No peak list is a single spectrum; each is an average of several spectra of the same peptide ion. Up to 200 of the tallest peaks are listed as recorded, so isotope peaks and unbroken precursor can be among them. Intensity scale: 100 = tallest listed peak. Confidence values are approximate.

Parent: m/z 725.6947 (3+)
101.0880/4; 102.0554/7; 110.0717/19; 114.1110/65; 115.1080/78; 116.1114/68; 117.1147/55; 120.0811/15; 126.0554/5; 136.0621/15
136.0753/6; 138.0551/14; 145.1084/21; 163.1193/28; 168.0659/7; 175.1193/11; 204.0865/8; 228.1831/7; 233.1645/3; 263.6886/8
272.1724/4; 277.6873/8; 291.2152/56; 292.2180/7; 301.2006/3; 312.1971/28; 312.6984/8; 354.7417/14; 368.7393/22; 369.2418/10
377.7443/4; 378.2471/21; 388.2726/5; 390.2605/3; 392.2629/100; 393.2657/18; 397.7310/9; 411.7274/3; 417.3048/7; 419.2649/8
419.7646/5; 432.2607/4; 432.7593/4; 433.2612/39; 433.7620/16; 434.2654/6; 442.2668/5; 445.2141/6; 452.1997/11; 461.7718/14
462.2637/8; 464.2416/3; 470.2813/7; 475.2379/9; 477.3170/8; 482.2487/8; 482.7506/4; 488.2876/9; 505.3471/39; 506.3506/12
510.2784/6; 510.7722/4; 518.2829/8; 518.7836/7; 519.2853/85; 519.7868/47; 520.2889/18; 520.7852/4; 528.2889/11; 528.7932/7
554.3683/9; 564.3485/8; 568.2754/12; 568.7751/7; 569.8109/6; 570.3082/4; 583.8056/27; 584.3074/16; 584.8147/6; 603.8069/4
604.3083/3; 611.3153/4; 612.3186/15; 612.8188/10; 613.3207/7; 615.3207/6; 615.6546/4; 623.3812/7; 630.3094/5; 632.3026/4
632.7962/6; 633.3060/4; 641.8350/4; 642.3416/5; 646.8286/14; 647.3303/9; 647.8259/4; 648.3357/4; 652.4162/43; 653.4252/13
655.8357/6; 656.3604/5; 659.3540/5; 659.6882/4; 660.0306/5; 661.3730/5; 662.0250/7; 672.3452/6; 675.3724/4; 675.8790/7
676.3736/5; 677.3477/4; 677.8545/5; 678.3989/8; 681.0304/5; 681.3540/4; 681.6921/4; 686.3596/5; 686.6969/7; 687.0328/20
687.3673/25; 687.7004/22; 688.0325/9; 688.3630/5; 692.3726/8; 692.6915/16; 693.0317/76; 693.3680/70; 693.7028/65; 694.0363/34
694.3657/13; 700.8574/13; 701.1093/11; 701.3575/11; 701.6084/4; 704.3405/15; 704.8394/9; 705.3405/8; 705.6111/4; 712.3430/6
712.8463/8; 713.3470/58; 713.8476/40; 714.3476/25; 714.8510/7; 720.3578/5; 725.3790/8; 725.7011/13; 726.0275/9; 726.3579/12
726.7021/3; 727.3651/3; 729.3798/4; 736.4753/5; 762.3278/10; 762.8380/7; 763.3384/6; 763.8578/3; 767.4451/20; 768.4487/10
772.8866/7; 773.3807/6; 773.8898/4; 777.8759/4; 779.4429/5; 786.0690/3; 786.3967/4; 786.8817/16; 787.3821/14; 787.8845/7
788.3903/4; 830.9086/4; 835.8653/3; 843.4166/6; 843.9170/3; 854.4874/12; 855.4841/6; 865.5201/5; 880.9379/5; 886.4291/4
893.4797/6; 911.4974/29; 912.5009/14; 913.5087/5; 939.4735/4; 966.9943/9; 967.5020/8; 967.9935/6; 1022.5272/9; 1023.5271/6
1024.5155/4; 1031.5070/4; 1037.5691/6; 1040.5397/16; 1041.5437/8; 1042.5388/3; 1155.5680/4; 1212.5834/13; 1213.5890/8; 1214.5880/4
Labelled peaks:
291.2152	y1
392.2629	y2
505.3471	y3
652.4162	y4
767.4451	y5
911.4974	y7
1040.5397	y8
1155.5680	y9
1212.5834	y10
417.3048	b1
554.3683	b2
277.6873	b2(2+)
482.2487	b5(2+)
568.2754	b7(2+)
632.7962	b8(2+)
762.3278	b11(2+)
835.8653	b12(2+)
893.4797	y7-H2O
1022.5272	y8-H2O
830.9086	y14-H3PO4(2+)
623.3812	b3-H3PO4
704.3405	b3-NH3
312.1971	b3-H3PO4(2+)
736.4753	b4-H3PO4
368.7393	b4-H3PO4(2+)
865.5201	b5-H3PO4
433.2612	b5-H3PO4(2+)
461.7718	b6-H3PO4(2+)
1037.5691	b7-H3PO4
519.2853	b7-H3PO4(2+)
583.8056	b8-H3PO4(2+)
612.3186	b9-H3PO4(2+)
655.8357	b10-H3PO4(2+)
713.3470	b11-H3PO4(2+)
786.8817	b12-H3PO4(2+)
843.4166	b13-H3PO4(2+)
693.0317	parent-H3PO4(3+)
725.7011	parent(3+)
102.0554	Imm-E
110.0717	Imm-H
120.0811	Imm-F
145.1084	cleaved tag
114.1110	reporter ion
115.1080	reporter ion
116.1114	reporter ion
117.1147	reporter ion
292.2180	y1 isotope
312.6984	b3-H3PO4(2+) isotope
369.2418	b4-H3PO4(2+) isotope
393.2657	y2 isotope
433.7620	b5-H3PO4(2+) isotope
434.2654	b5-H3PO4(2+) 2nd isotope
482.7506	b5(2+) isotope
506.3506	y3 isotope
519.7868	b7-H3PO4(2+) isotope
520.2889	b7-H3PO4(2+) 2nd isotope
520.7852	b7-H3PO4(2+) 3rd isotope
568.7751	b7(2+) isotope
584.3074	b8-H3PO4(2+) isotope
584.8147	b8-H3PO4(2+) 2nd isotope
612.8188	b9-H3PO4(2+) isotope
613.3207	b9-H3PO4(2+) 2nd isotope
633.3060	b8(2+) isotope
653.4252	y4 isotope
693.3680	parent-H3PO4(3+) isotope
693.7028	parent-H3PO4(3+) 2nd isotope
694.0363	parent-H3PO4(3+) 3rd isotope
705.3405	b3-NH3 isotope
713.8476	b11-H3PO4(2+) isotope
714.3476	b11-H3PO4(2+) 2nd isotope
714.8510	b11-H3PO4(2+) 3rd isotope
726.0275	parent(3+) isotope
726.3579	parent(3+) 2nd isotope
726.7021	parent(3+) 3rd isotope
762.8380	b11(2+) isotope
763.3384	b11(2+) 2nd isotope
768.4487	y5 isotope
787.3821	b12-H3PO4(2+) isotope
787.8845	b12-H3PO4(2+) 2nd isotope
788.3903	b12-H3PO4(2+) 3rd isotope
843.9170	b13-H3PO4(2+) isotope
912.5009	y7 isotope
913.5087	y7 2nd isotope
1023.5271	y8-H2O isotope
1024.5155	y8-H2O 2nd isotope
1041.5437	y8 isotope
1042.5388	y8 2nd isotope
1213.5890	y10 isotope
1214.5880	y10 2nd isotope
Proposed peptide: [+144.1021]-K[+144.1021]HS[+79.9663]LEGDEGSDFITK[+144.1021] (confident)
Modified residues: an iTRAQ 4-plex tag on the N-terminus, an iTRAQ 4-plex tag on K1, phosphorylation on S3 and an iTRAQ 4-plex tag on K15
Molecular formula: C83[13C]9H148N22[15N]3O33P
Explained intensity: 69%
Bond coverage: 11 of 14
Source protein: Gamma-taxilin (Txlng, Q8BHN1)

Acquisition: Sample organism: Mus musculus. Acquired with HCD fragmentation.